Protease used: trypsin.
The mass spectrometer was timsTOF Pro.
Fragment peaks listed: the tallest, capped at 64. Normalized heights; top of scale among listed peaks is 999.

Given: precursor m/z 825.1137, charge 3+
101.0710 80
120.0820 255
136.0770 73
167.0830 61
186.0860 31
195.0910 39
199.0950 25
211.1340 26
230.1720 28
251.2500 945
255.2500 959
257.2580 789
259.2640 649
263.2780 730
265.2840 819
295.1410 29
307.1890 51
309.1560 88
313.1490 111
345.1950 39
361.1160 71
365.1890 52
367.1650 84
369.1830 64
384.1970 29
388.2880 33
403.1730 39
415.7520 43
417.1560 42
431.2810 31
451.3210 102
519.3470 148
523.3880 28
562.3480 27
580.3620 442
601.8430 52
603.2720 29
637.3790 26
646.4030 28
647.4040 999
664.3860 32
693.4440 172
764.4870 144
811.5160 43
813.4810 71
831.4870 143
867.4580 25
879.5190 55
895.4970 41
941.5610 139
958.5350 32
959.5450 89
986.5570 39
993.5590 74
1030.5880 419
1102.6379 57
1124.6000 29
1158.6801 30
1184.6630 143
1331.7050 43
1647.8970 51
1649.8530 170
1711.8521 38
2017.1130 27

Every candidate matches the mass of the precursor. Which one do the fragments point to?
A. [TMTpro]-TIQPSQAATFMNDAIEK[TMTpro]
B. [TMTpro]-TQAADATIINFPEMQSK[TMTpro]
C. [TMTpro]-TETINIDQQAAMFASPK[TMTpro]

A = [TMTpro]-TIQPSQAATFMNDAIEK[TMTpro].

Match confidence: firm, 99%
Peak assignments: [(451.3210, "y1"), (580.3620, "y2"), (693.4440, "y3"), (764.4870, "y4"), (879.5190, "y5"), (993.5590, "y6"), (1124.6000, "y7"), (519.3470, "b2"), (647.4040, "b3"), (831.4870, "b5"), (959.5450, "b6"), (1030.5880, "b7"), (562.3480, "y2-H2O"), (1711.8521, "y13-H2O"), (813.4810, "b5-H2O"), (1184.6630, "b9-H2O"), (1331.7050, "b10-H2O"), (295.1410, "internal QPS-H2O"), (313.1490, "internal QPS"), (361.1160, "internal MND"), (101.0710, "Imm-Q"), (120.0820, "Imm-F")]